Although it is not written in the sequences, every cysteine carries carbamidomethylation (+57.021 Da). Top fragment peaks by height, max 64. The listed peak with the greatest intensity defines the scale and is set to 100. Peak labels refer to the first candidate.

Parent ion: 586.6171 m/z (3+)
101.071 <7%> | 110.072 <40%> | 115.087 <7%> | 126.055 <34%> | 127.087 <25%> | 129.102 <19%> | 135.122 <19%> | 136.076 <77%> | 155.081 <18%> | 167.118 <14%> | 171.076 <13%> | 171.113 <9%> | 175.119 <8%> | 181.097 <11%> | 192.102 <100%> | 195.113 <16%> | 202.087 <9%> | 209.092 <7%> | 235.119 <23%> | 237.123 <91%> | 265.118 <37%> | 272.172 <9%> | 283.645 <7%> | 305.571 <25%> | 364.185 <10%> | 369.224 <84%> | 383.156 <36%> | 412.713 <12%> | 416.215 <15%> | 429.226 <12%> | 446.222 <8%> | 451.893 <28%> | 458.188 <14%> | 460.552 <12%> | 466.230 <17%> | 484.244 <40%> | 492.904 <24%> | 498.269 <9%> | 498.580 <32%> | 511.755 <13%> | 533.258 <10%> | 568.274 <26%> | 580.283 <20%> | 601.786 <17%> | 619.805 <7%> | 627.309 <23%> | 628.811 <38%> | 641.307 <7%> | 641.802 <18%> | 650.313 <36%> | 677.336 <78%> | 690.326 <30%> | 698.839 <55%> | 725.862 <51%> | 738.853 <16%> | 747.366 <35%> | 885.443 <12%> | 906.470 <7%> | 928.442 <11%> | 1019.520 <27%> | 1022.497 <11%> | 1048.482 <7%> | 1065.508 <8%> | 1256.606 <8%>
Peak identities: 272.17 is y2 +RP, 369.22 is y3 +P, 498.27 is y4 +E, 627.31 is y5 +E, 928.44 is y8 +SGR(cit), 1065.51 is y9 +H, 533.26 is y9^2+, 601.79 is y10^2+ +H, 650.31 is y11^2+ +P, 698.84 is y12^2+ +P, 466.23 is y12^3+, 747.37 is y13^2+ +P, 498.58 is y13^3+, 265.12 is b2 +YT, 1048.48 is y9-NH3, 641.31 is y11-H2O^2+, 641.80 is y11-NH3^2+, 690.33 is y12-NH3^2+, 738.85 is y13-NH3^2+, 237.12 is a2, 167.12 is internal-PP-CO, 195.11 is internal-PP, 235.12 is internal-PH, 429.23 is internal-PPPH, 110.07 is imm(H), 136.08 is imm(Y)
Possible sequences:
1. YTPPPHHSGR(cit)EEPRP, more likely than not

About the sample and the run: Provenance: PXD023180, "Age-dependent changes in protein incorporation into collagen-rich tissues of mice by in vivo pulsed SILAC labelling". Organism(s): Mus musculus. Enzyme used for proteolysis: trypsin. The fragments were produced by HCD.